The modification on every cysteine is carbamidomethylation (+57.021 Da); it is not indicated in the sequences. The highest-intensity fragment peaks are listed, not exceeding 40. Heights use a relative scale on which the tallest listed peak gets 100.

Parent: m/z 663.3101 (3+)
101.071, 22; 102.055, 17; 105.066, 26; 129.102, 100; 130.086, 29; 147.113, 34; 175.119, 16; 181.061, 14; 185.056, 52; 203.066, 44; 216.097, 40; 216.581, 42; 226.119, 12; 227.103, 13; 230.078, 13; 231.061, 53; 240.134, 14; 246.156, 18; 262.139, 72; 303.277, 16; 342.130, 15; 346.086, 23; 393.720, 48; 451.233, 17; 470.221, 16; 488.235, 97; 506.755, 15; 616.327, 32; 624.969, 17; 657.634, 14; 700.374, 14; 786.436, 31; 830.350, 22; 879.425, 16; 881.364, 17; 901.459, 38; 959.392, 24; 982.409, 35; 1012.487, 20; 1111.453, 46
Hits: {"N(deam)DDDQKIEQDGIKPEDK": "98%"}
Molecular formula: C81H130N22O36
Calculated monoisotopic mass: 1986.9018 Da
Explained intensity: 69%
Organism: Homo sapiens
Order taken from the database: N1-D2, D4-Q5, K6-I7, G11-I12, P14-E15
Labelled peaks: immonium Q 101.071, immonium E 102.055, y1-H2O 129.102, y1-NH3 130.086, y1 147.113, a2 203.066, int PE 227.103, b2 231.061, y2 262.139, int PED 342.130, b3 346.086, y7^2 393.720, y8^2 451.233, y4-H2O 470.221, y4 488.235, y9-NH3^2 506.755, y5 616.327, precursor-NH3^3 657.634, y12^2 700.374, y7 786.436, b7 830.350, y15^2 879.425, y8 901.459, b8 959.392, y9-NH3 1012.487

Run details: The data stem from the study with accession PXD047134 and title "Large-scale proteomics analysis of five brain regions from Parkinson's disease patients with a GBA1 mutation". In terms of species, the sample is from Homo sapiens. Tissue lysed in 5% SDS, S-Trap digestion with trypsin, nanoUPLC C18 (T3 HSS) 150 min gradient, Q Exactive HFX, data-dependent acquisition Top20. Experimental condition: material: brain tissue; clinical group: control. Digest: trypsin. Spectra were acquired by HCD fragmentation.